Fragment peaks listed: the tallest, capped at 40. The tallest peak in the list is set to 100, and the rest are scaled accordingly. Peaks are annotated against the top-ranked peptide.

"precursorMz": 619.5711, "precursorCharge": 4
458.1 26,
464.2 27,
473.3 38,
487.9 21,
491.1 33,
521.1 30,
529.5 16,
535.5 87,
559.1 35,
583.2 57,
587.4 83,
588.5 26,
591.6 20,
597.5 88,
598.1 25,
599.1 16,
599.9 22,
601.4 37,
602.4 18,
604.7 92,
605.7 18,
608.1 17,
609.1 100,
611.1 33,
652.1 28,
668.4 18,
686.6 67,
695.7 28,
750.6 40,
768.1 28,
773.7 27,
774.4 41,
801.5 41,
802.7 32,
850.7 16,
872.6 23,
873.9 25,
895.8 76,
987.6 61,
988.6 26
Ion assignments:
- 473.3: y4
- 587.4: y5 +N
- 686.6: y6 +V
- 801.5: y7 +D
- 872.6: y8 +A
- 987.6: y9 +D
- 652.1: b10++
- 464.2: b11+++ +S
- 559.1: b14+++ +VDA
- 895.8: b15++ +D
- 597.5: b15+++
- 668.4: y6-H2O or b17+++
- 588.5: y5 13C
- 988.6: y9 13C
Putative peptide: [+43.0058]-IGKLERYFDHSVDADVNVNLK
Chance of being right: 40%
Other possibilities: IGK[+43.0058]LERYFDHSVDADVNVNLK (20%); anything else (40%)
Same sequence; the site is what is uncertain.
Observed mass: 2474.255 Da

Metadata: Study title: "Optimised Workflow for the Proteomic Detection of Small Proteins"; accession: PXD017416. This sample is of Bacillus subtilis subsp. subtilis str. 168 origin. Proteins were cut into peptides with trypsin. MS2 fragmentation method: CID. Fragment m/z values are accurate only to about 0.5.